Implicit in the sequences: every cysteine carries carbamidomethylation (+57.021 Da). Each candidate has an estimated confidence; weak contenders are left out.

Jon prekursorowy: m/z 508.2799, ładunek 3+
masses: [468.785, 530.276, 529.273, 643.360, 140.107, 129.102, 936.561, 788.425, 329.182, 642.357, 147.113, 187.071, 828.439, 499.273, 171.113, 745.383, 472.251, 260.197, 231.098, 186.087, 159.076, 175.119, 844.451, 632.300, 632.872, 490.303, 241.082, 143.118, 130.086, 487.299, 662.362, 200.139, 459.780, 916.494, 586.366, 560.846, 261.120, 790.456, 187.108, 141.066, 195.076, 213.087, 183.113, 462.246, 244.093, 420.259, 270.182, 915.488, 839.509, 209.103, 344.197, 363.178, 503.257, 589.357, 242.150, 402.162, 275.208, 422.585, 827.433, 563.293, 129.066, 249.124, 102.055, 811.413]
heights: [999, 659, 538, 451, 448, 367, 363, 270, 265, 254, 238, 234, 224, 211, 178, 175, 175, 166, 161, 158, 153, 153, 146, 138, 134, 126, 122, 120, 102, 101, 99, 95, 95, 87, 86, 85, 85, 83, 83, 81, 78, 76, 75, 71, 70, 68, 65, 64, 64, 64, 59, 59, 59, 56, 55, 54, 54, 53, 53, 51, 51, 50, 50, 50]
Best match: EESGK[Propionyl]PGAHVTVKK
Match probability: 0.90
Modified residues: propionylation on K5; Elemental formula: C66H111N19O22; Matched intensity: 34%; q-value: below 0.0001; Observed mass: 1521.818 Da; Order taken from the database: G7-V12
What each peak is: 102.055 = a1, 129.102 = y1-H2O, 130.086 = y1-NH3, 147.113 = y1, 231.098 = a2, 241.082 = b2-H2O, 275.208 = y2, 329.182 = int. SGK[Propionyl], 363.178 = int. PGAH, 420.259 = y8 2+, 459.780 = y9-H2O 2+, 462.246 = int. PGAHV, 468.785 = y9 2+, 560.846 = y10 2+, 563.293 = int. PGAHVT, 589.357 = y11 2+, 632.872 = y12 2+, 839.509 = y8, 936.561 = y9

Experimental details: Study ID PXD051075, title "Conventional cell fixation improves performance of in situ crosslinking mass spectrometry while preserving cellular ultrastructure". Species in the dataset: Escherichia coli and Homo sapiens. Conditions of this sample: strain: A549; material: cells; treatment: no fixation; dose: 1 mM labeling reagent; time: 30 min labeling; medium: Ham's F-12K with 10% FBS. Proteins were digested with trypsin. The instrument was Orbitrap Eclipse, and the fragmentation method was HCD.